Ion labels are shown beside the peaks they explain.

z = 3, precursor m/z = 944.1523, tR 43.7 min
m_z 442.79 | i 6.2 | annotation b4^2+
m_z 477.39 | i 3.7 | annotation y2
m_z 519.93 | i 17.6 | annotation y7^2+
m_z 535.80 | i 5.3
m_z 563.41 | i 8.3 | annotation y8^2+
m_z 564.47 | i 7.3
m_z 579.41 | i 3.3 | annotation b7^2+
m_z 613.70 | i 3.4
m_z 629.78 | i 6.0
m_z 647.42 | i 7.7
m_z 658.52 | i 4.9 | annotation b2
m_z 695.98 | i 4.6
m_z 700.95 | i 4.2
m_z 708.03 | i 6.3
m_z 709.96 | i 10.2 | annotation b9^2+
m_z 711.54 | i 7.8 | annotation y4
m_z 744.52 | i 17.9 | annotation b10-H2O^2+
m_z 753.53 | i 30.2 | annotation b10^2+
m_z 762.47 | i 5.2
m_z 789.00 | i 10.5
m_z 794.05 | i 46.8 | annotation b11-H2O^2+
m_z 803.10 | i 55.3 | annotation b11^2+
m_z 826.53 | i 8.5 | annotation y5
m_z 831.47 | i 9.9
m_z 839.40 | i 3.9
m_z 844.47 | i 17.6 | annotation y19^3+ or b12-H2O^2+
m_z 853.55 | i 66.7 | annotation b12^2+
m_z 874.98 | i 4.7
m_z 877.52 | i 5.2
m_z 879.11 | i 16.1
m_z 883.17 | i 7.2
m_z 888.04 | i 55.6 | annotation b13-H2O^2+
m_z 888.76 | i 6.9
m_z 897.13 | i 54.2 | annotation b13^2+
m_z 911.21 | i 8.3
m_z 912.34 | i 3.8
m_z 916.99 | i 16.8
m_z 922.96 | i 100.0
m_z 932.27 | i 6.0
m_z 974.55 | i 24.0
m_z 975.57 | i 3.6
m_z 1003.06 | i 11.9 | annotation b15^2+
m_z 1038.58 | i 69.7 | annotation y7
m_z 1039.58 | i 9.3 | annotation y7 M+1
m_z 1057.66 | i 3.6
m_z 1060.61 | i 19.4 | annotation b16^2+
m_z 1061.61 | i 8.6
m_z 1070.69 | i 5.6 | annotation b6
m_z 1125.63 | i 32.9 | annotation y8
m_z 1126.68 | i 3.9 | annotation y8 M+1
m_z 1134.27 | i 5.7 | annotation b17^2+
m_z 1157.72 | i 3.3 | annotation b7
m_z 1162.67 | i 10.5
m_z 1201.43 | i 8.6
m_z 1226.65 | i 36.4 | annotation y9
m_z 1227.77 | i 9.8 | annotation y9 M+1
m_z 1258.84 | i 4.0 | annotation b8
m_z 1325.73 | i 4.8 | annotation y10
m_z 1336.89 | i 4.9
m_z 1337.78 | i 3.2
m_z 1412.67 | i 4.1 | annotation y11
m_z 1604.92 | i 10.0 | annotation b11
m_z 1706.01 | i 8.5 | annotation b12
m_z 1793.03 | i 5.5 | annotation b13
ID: [+229.1629]-AK[+229.1629]PESVSTC[+57.0215]SVTSPDDM[+15.9949]STK[+229.1629]
Estimated confidence: very strong
Formula: C109[13C]12H203N26[15N]3O43S2
Monoisotopic mass: 2829.4345 Da
Explained intensity: 68%
Cleavages seen: 14 of 19
Source protein: Retinoic acid-induced protein 1 (RAI1, Q7Z5J4)
Protein positions: 548-567

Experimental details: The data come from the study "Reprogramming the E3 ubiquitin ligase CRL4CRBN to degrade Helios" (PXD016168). Sample origin: Homo sapiens. Peptides were generated by digestion with trypsin. Run on Orbitrap Fusion Lumos, fragmented with CID. Low-resolution MS/MS; allow 0.5 m/z on fragment masses.